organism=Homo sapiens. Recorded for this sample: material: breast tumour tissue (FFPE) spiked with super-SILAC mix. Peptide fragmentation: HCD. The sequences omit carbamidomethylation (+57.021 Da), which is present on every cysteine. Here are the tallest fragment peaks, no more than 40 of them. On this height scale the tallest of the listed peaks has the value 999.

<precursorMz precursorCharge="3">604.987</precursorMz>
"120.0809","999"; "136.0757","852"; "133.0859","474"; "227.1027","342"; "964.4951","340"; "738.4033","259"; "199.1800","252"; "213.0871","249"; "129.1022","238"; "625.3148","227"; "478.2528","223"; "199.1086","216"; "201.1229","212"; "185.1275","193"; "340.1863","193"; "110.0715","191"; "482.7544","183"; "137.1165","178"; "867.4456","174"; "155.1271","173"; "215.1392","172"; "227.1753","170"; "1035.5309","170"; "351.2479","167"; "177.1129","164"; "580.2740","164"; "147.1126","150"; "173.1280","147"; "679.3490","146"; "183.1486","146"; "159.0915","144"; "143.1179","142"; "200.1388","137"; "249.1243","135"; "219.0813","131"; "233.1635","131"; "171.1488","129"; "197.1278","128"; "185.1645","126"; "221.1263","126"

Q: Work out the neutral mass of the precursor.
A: The neutral mass is 1811.939 Da, from (m/z − 1.00728) × 3.

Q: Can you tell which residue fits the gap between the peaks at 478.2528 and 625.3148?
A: For a gap of 147.0620, the match is phenylalanine (F), with residue mass 147.0684.

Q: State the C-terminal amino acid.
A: K = lysine.

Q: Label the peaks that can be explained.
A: y1 at 147.1126; y4 at 478.2528; y5 at 625.3148; y6 at 738.4033; y7 at 867.4456; y8 at 964.4951; y8++ at 482.7544; y9 at 1035.5309; b2 at 249.1243; b5 at 580.2740; b6 at 679.3490; y1-H2O at 129.1022; a2 at 221.1263; int PEL at 340.1863; F immonium at 120.0809

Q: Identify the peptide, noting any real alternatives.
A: FTIAM[+15.9949]VVAPELFTTEK (99%)

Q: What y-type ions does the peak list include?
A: y1, y4, y5, y6, y7, y8 and y9.

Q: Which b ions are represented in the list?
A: b2, b5 and b6.